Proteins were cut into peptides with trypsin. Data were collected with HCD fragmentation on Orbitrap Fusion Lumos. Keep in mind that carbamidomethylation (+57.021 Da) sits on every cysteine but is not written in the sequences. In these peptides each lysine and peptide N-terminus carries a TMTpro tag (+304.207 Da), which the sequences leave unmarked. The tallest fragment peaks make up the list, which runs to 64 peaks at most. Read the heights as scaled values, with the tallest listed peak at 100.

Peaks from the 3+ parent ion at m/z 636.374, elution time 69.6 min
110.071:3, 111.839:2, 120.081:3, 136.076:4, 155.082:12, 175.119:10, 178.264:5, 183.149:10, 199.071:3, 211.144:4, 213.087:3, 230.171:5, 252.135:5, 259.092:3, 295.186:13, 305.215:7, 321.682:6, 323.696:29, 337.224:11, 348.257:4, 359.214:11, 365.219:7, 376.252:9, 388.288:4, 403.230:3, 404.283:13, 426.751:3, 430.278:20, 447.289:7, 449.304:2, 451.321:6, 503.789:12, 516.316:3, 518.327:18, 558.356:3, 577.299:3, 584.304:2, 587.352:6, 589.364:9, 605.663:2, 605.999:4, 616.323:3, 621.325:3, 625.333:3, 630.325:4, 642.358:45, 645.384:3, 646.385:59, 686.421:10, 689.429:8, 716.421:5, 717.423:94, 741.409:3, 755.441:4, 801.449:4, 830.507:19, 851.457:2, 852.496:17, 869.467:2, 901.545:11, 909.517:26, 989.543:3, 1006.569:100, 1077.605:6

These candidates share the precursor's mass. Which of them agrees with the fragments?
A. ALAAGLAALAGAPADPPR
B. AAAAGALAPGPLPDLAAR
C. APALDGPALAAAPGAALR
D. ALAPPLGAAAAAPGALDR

The answer is B. Matched fragment ions of the b and y series: 2 for A, 19 for B, 3 for C and 3 for D.

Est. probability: 99%
Matched peaks: 155.082 internal-PG; 175.119 y(1); 183.149 internal-PL-CO; 211.144 internal-PL; 213.087 internal-PD; 252.135 internal-PGP; 305.215 tag ion; 321.682 y(6)++; 348.257 a(1); 365.219 internal-PGPL; 376.252 b(1); 426.751 y(8)++; 430.278 y(4); 447.289 b(2); 503.789 y(10)++; 518.327 b(3); 577.299 internal-PGPLPD; 589.364 b(4); 625.333 y(6)-NH3; 642.358 y(6); 646.385 b(5); 689.429 a(6); 717.423 b(6); 755.441 y(7); 830.507 b(7); 852.496 y(8); 901.545 b(8); 909.517 y(9); 989.543 y(10)-NH3; 1006.569 y(10); 1077.605 y(11)